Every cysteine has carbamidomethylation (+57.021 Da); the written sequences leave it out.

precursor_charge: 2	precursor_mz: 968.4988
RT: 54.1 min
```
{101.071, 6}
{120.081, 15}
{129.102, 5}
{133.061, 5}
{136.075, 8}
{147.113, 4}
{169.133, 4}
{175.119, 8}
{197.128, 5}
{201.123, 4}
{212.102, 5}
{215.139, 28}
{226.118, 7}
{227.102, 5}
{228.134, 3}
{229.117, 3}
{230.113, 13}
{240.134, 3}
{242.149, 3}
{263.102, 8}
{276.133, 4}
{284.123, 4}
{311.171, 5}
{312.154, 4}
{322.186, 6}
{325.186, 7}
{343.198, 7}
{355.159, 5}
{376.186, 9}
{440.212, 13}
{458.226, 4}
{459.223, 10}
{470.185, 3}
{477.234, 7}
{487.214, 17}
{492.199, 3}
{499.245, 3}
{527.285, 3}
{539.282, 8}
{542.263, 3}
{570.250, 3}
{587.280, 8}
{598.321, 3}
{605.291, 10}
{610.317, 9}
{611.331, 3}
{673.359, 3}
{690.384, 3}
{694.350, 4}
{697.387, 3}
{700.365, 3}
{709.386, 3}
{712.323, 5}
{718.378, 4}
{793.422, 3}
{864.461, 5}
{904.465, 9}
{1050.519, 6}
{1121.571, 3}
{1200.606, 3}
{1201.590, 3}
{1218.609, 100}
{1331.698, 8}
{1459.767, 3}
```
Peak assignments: y1 (175.119); y2 (322.186); y6 (694.350); y7 (793.422); y8 (864.461); y10 (1050.519); y11 (1121.571); y12 (1218.609); y13 (1331.698); y14 (1459.767); b2 (263.102); b3 (376.186); b4 (477.234); b5 (605.291); b6 (718.378); y12-H2O (1200.606); y12-NH3 (1201.590); b4-H2O (459.223); b5-H2O (587.280); b6-H2O (700.365); a6 (690.384); internal LT-H2O (197.128); internal VT (201.123); internal TQ-H2O (212.102); internal LT (215.139); internal PAG (226.118); internal DL (229.117); internal TQ (230.113); internal QI (242.149); internal LTQ-H2O (325.186); internal LTQ (343.198); internal PAGE (355.159); internal DLTQ (458.226); Imm-Q (101.071); Imm-F (120.081)
Assignment: FDLTQIPAGEAVTAAEFR
Assignment confidence: 0.99
Chemical formula: C87H134N22O28
Precursor error: +4.8 ppm
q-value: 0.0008

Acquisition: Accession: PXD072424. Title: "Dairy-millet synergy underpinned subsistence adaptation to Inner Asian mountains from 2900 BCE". The origin of the sample is Homo sapiens. The sample: material: dental calculus; extract: EDTA demineralization, FASP tryptic digest. Protease for the digest: trypsin. Instrument: Q Exactive HF.